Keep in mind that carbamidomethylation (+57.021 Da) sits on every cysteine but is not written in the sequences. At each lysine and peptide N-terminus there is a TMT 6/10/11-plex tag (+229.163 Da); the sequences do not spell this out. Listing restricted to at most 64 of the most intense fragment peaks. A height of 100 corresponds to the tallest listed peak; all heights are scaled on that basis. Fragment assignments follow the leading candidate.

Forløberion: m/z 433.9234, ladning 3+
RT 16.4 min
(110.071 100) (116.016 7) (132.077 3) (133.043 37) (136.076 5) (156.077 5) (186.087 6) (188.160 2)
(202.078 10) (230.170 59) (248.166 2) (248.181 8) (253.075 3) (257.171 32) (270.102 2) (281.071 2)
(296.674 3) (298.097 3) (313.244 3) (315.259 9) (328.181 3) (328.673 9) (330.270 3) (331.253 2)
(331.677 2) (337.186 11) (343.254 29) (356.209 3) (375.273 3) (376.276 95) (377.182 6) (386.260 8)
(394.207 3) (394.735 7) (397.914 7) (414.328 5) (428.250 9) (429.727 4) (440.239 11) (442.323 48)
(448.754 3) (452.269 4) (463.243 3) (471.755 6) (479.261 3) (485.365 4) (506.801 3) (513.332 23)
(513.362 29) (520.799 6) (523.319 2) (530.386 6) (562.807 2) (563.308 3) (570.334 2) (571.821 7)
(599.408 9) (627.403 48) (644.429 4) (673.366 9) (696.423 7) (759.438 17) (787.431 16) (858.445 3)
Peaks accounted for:
y1: 376.276
y2: 513.332
y2++: 257.171
y3: 673.366
y3++: 337.186
y4++: 394.207
y5: 858.445
y5++: 429.727
y6++: 479.261
b1: 343.254
b2: 442.323
b3: 513.362
b4: 627.403
b5: 787.431
y3-NH3++: 328.673
a1: 315.259
a2: 414.328
a3: 485.365
a4: 599.408
a5: 759.438
prec-NH3+++: 428.250
int(AN): 186.087
int(CH-CO): 270.102
int(CH): 298.097
immonium H: 110.071
immonium C(cam): 133.043
whole tag: 230.170
Best hit: LVANCHK
ID confidence: near certain, 99%
Modifications: only the fixed ones
Chemical formula: C51[13C]8H100N14[15N]2O14S
Mass error: -3.9 ppm
Explained intensity: 79%
Bond coverage: 6 of 6
Precursor neutral mass: 1298.748 Da

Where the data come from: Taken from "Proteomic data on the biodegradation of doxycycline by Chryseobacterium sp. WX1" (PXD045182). Sampled organism(s): Chryseobacterium sp. P567. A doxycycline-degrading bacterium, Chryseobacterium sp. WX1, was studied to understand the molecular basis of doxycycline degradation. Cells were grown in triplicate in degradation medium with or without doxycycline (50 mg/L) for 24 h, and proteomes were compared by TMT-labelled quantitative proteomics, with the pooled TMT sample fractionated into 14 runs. Recorded for this sample: strain: WX1; material: cells; time: 24 h; medium: doxycycline degradation medium. Digested with trypsin. Mass spectrometer Orbitrap Exploris 480, fragmentation HCD.